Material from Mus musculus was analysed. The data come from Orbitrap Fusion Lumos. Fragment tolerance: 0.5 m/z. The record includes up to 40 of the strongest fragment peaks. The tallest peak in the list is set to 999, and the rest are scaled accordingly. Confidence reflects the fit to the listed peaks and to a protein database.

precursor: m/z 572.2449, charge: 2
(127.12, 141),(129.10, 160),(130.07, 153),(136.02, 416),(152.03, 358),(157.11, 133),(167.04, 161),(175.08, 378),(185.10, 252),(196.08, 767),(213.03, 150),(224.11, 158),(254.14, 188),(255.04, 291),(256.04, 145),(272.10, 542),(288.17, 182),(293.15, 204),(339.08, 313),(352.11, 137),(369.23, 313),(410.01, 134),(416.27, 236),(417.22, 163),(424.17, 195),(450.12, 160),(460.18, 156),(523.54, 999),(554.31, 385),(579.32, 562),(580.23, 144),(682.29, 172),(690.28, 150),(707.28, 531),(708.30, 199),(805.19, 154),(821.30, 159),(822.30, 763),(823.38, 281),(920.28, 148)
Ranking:
* GS[Phospho]PDQYQLR 99%
Elemental formula: C45H71N14O19P
Monoisotopic mass: 1142.4758 Da
Intensity explained: 51%
Bonds covered: 7 of 8
Source protein: E3 ubiquitin-protein ligase RNF168 (Rnf168, Q80XJ2)
Residues: 468-476
Taxon: Mus musculus
Measured neutral mass: 1142.475 Da
Order not fixed by the main ion series: G1-S2
Annotated peaks: 175.08: y(1), 288.17: y(2), 416.27: y(3), 579.32: y(4), 707.28: y(5), 822.30: y(6), 460.18: y(7)^2, 157.11: y(1)-H2O, 690.28: y(5)-NH3, 127.12: b(2)-H3PO4, 224.11: b(3)-H3PO4, 339.08: b(4)-H3PO4, 523.54: precursor-H3PO4^2, 136.02: imm Y, 580.23: y(4) M+1, 708.30: y(5) M+1, 823.38: y(6) M+1